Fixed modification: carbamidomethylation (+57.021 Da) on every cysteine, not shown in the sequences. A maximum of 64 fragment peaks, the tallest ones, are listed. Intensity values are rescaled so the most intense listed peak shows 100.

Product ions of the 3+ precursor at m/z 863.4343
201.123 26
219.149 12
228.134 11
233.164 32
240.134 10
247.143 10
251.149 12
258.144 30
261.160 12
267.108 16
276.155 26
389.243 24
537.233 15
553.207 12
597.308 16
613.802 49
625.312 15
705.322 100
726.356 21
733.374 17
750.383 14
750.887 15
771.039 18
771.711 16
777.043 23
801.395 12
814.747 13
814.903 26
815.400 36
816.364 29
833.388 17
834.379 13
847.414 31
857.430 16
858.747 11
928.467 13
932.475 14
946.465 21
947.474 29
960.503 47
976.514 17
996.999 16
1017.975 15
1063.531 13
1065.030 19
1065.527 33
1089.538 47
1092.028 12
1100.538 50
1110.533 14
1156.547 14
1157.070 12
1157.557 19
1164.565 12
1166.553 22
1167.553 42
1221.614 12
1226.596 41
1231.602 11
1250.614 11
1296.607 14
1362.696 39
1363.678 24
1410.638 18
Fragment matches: y2 (276.16), y3 (389.24), y6 (733.37), y7 (847.41), y8 (960.50), y9 (1089.54), y10 (1226.60), y10++ (613.80), y17++ (1065.03), y19++ (1164.57), b2 (261.16), b5 (597.31), b6 (726.36), b8 (976.51), b9 (1063.53), b10++ (625.31), b11 (1362.70), b12++ (750.38), b13++ (814.90), b15++ (928.47), b18++ (1100.54), b19++ (1157.07), b20++ (1221.61), y2-H2O (258.14), b10-H2O (1231.60), b18-NH3++ (1092.03), a2 (233.16), p-H2O+++ (857.43), internal IN (228.13), internal HL (251.15), internal HE (267.11), b12++ isotope (750.89), b13++ isotope (815.40), y17++ isotope (1065.53)
Call: FLQAHEHLSWLHEINSQELEK
Certainty: firm
Other contenders: none in contention
Theoretical neutral mass: 2587.2819 Da
Species: Homo sapiens
Order taken from the database: F1-L2, Q3-A4, H7-L8, S16-E18
Probable co-eluting peptide: SLLNEGYLQPAGDMSK, 2+, precursor 861.92. Ions: b2 (201.12), y5 (537.23), y7 (705.32), y8 (833.39), y9 (946.47), y11 (1166.55)

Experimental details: The biological source of the sample is Homo sapiens. Sample details: material: peripheral blood mononuclear cell nuclear extract; treatment: none (nuclear proteome); extract: nuclear extract, FASP digest; method: label-free, SAX fractionation; fraction: SAX pH 4. Fragmentation = HCD.